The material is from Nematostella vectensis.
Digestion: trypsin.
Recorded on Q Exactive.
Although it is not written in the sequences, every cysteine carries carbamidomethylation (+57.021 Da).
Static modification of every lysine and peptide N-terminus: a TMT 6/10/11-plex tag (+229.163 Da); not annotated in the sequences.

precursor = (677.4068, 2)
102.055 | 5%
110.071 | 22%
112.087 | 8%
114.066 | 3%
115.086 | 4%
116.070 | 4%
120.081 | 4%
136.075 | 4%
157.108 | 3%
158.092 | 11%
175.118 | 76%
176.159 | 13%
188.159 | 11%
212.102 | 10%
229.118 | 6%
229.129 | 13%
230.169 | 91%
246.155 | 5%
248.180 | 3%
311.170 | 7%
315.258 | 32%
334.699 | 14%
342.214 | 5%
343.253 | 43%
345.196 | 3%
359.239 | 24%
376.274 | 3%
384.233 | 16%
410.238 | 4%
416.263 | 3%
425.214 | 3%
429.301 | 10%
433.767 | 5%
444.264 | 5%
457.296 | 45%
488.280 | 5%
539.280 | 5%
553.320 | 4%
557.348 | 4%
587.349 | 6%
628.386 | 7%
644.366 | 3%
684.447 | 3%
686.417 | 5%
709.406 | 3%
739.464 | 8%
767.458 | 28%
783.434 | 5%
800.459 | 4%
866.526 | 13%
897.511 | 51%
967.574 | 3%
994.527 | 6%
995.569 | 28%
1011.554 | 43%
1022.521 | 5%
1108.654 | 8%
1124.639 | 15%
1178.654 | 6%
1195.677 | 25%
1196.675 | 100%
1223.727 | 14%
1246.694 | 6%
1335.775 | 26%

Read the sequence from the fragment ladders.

Precursor record: m/z 677.4068 | charge 2+ | neutral mass 1352.799 Da.

y ladder (C-terminus first), start = water + proton (19.018):
y1 175.118: +156.100 = R
y2 246.155: +71.037 = A
y3 359.239: +113.084 = L/I
y4 488.280: +129.041 = E
y5 587.349: +99.069 = V
y6 686.417: +99.068 = V
y7 800.459: +114.042 = N
y8 897.511: +97.052 = P
y9 1011.554: +114.043 = N
The last y ion falls 342.25 short of MH+, which corresponds to L/I with the terminal +229.16

Starting from a proton (1.007), the b series reads from the N-terminus:
b1 343.253: +342.246 = L/I with the terminal +229.16
b2 457.296: +114.043 = N
b? 767.458: +310.162 = a gap, left open
b? 866.526: +99.068 = V
b? 995.569: +129.043 = E
b? 1108.654: +113.085 = L/I
Remaining mass between the last b ion and MH+ - H2O: 227.14 = maybe A + R, or L/I + N, or Q + V; order not shown

Spectrum assigned to LNPNVVELAR (calc. 1352.798 Da). The masses do not tell L from I, so that choice is not read from the ladders.

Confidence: firm
Annotation: 102.055 immonium E | 112.087 immonium R-NH3 | 157.108 y_1-H2O | 158.092 y_1-NH3 | 175.118 y_1 | 212.102 int NP | 229.118 int VE | 229.129 y_2-NH3 | 230.169 whole tag | 246.155 y_2 | 311.170 int PNV | 315.258 a_1 | 342.214 y_3-NH3 | 343.253 b_1 | 359.239 y_3 | 410.238 int PNVV | 425.214 int NPNV | 429.301 a_2 | 457.296 b_2 | 488.280 y_4 | 539.280 int PNVVE | 587.349 y_5 | 686.417 y_6 | 739.464 a_5 | 767.458 b_5 | 783.434 y_7-NH3 | 800.459 y_7 | 866.526 b_6 | 897.511 y_8 | 967.574 a_7 | 994.527 y_9-NH3 | 995.569 b_7 | 1011.554 y_9 | 1108.654 b_8